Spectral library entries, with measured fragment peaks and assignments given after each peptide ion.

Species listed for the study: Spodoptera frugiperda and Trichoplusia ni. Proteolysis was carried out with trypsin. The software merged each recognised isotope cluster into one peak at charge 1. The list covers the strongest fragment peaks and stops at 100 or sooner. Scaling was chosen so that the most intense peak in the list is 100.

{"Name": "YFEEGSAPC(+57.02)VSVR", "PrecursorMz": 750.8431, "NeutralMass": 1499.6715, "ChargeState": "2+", "mz_array": [120.081, 136.076, 141.102, 169.098, 175.119, 231.098, 241.082, 249.123, 258.092, 259.093, 274.187, 277.119, 283.145, 298.103, 298.140, 311.139, 315.130, 316.116, 327.127, 357.158, 361.220, 367.126, 383.194, 385.136, 397.209, 406.161, 412.192, 438.163, 440.183, 456.174, 460.287, 463.184, 540.254, 569.226, 579.336, 620.327, 700.347, 717.372, 728.324, 741.389, 741.875, 788.412, 795.406, 796.416, 820.290, 875.441, 908.493, 909.504, 914.445, 932.464, 1043.497, 1061.506, 1071.549, 1072.567, 1075.457, 1103.449, 1154.513, 1172.541, 1174.528, 1183.523, 1190.549, 1202.517, 1300.675, 1337.620, 1400.580, 1456.611, 1471.660], "intensity_array": [13, 28, 3, 6, 8, 2, 3, 4, 3, 5, 2, 10, 63, 2, 10, 27, 2, 2, 1, 2, 9, 4, 1, 2, 2, 3, 1, 2, 7, 2, 3, 1, 1, 2, 1, 3, 4, 100, 2, 3, 2, 28, 3, 6, 2, 25, 2, 3, 3, 81, 9, 63, 2, 7, 3, 8, 4, 14, 3, 5, 74, 3, 3, 4, 3, 5, 5], "ann": ["imm(F)", "imm(Y)", "internal-AP-CO", "internal-AP", "y(1)", "internal-EE-CO", "internal-EE-H2O", "internal-FE-CO", "internal-PC(+57.02)", "internal-EE", "y(2)", "internal-FE", "a(2)", "internal-EEG-H2O", "", "b(2)", "", "internal-EEG", "", "internal-PC(+57.02)V", "y(3)", "", "", "", "", "internal-FEE", "a(3)", "", "b(3)", "", "y(4)", "internal-FEEG", "", "b(4)", "", "", "y(6)-NH3", "y(6)", "", "", "", "y(7)", "", "", "", "y(8)", "", "", "y(9)-H2O", "y(9)", "y(10)-H2O", "y(10)", "", "", "", "", "", "y(11)-H2O", "", "", "y(11)", "", "", "y(12)", "", "", ""]}
Match probability: 0.99

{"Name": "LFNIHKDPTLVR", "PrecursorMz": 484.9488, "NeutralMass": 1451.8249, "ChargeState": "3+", "mz_array": [120.081, 129.102, 136.075, 140.082, 141.102, 155.081, 157.110, 158.092, 166.060, 171.113, 173.129, 175.119, 178.233, 186.124, 197.129, 200.139, 201.123, 212.139, 214.117, 230.151, 233.165, 240.170, 244.125, 251.103, 255.145, 261.160, 262.119, 268.166, 269.167, 272.172, 279.098, 293.190, 311.170, 330.166, 331.170, 352.205, 365.191, 370.217, 371.155, 371.242, 375.200, 384.193, 387.273, 388.191, 428.263, 431.193, 434.735, 435.242, 441.221, 457.243, 467.224, 468.257, 488.324, 522.272, 541.348, 577.297, 585.372, 588.335, 608.317, 621.337, 656.375, 662.370, 692.328, 700.398, 754.374, 755.397, 771.402, 828.493, 868.442, 965.553, 1078.645, 1133.756, 1192.682, 1339.753], "intensity_array": [24, 6, 4, 2, 1, 17, 2, 3, 1, 3, 51, 25, 8, 14, 2, 6, 10, 6, 8, 3, 30, 2, 2, 25, 100, 6, 9, 10, 13, 30, 3, 3, 3, 2, 3, 8, 3, 3, 3, 3, 3, 3, 3, 9, 10, 4, 3, 2, 8, 5, 18, 65, 3, 3, 29, 19, 74, 3, 6, 3, 9, 2, 10, 21, 3, 10, 71, 31, 3, 70, 12, 2, 33, 55], "ann": ["imm(F)", "", "", "", "", "", "y(1)-H2O", "y(1)-NH3", "", "", "", "y(1)", "", "", "", "", "", "", "", "", "a(2)", "", "", "", "", "b(2)", "", "", "", "", "", "y(5) 2+", "", "", "", "", "internal-NIH", "", "", "", "b(3)", "", "y(3)", "", "", "", "b(7) 2+", "", "", "", "", "", "y(4)", "", "", "", "y(5)", "y(10)-NH3 2+", "b(5)-NH3", "", "", "", "", "y(6)", "", "", "", "y(7)", "", "y(8)", "y(9)", "", "y(10)", "y(11)"]}
Match probability: 0.99

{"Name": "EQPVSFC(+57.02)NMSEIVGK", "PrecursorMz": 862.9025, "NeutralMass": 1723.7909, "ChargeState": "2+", "mz_array": [129.066, 129.103, 130.086, 147.077, 147.113, 169.117, 169.134, 186.125, 187.109, 195.076, 197.129, 204.135, 207.113, 212.103, 223.071, 230.111, 240.098, 241.081, 251.497, 258.109, 266.150, 275.082, 284.161, 303.203, 309.157, 312.157, 320.126, 337.151, 355.162, 403.234, 406.123, 408.224, 413.221, 416.287, 422.153, 431.229, 436.221, 462.170, 493.154, 505.238, 509.184, 523.255, 541.267, 545.329, 564.230, 575.253, 591.260, 604.186, 622.203, 632.362, 640.221, 674.317, 692.224, 705.306, 709.254, 718.253, 725.351, 735.273, 763.399, 769.266, 819.322, 820.284, 821.264, 834.349, 836.333, 838.284, 856.292, 877.449, 882.344, 905.372, 923.385, 951.364, 969.386, 981.421, 1019.496, 1020.456, 1034.410, 1037.474, 1051.437, 1052.421, 1068.452, 1147.478, 1148.496, 1165.511, 1184.550, 1246.562, 1253.559, 1255.526, 1264.581, 1271.578, 1273.595, 1370.648, 1449.693, 1467.698, 1469.688], "intensity_array": [23, 5, 1, 11, 5, 2, 54, 4, 4, 2, 18, 30, 2, 7, 5, 1, 26, 8, 1, 30, 9, 3, 22, 18, 1, 2, 1, 7, 4, 2, 4, 4, 3, 9, 2, 2, 4, 2, 1, 1, 2, 2, 1, 5, 2, 1, 2, 5, 9, 14, 9, 1, 1, 4, 1, 1, 2, 2, 6, 1, 2, 2, 3, 2, 6, 10, 6, 14, 2, 2, 3, 7, 6, 2, 1, 1, 8, 30, 3, 18, 5, 2, 1, 16, 30, 1, 8, 1, 6, 100, 2, 14, 2, 89, 1], "ann": ["", "y(1)-H2O", "y(1)-NH3", "", "y(1)", "", "internal-PV-CO", "y(2)-H2O", "y(2)-NH3", "", "internal-PV", "y(2)", "", "", "", "a(2)", "b(2)-H2O", "b(2)-NH3", "", "b(2)", "internal-PVS-H2O", "internal-C(+57.02)N", "internal-PVS", "y(3)", "", "", "", "b(3)-H2O", "b(3)", "", "internal-C(+57.02)NM", "", "", "y(4)", "internal-FC(+57.02)N", "internal-PVSF", "b(4)-H2O", "", "internal-C(+57.02)NMS", "", "internal-SFC(+57.02)N", "b(5)-H2O", "b(5)", "y(5)", "", "", "internal-PVSFC(+57.02)", "", "", "y(6)", "", "", "", "internal-PVSFC(+57.02)N", "", "", "y(13)-H2O 2+", "", "y(7)", "", "", "", "", "", "", "", "", "y(8)", "", "", "", "", "", "", "", "y(9)-NH3", "", "y(9)", "", "", "", "", "", "", "y(10)", "", "y(11)-H2O", "", "", "y(11)", "", "y(12)", "y(13)-H2O", "y(13)", ""]}
Match probability: 0.99

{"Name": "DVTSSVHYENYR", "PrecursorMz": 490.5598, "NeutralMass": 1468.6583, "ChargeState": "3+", "mz_array": [120.080, 124.994, 127.086, 129.102, 129.111, 130.086, 136.076, 138.963, 142.142, 147.113, 149.045, 171.113, 173.092, 175.119, 178.235, 183.113, 184.068, 187.108, 190.371, 195.076, 204.134, 215.103, 230.114, 258.108, 294.349, 386.565, 401.984, 418.996, 419.994, 465.838, 512.245, 534.250, 570.742, 578.265, 581.271, 637.331, 737.395, 744.338, 750.417, 881.389, 979.480, 1255.580, 1452.656], "intensity_array": [4, 3, 5, 24, 3, 5, 16, 3, 3, 8, 6, 3, 3, 15, 17, 6, 4, 90, 4, 6, 6, 7, 15, 8, 4, 4, 54, 15, 53, 5, 5, 7, 4, 15, 18, 9, 5, 54, 19, 100, 25, 62, 32], "ann": ["", "", "", "", "", "", "imm(Y)", "", "", "", "", "", "", "y(1)", "", "", "", "a(2)", "", "", "", "b(2)", "", "", "", "", "", "", "", "", "", "y(8) 2+", "", "", "y(4)", "", "", "y(5)", "", "y(6)", "", "y(10)", ""]}
Match probability: 0.99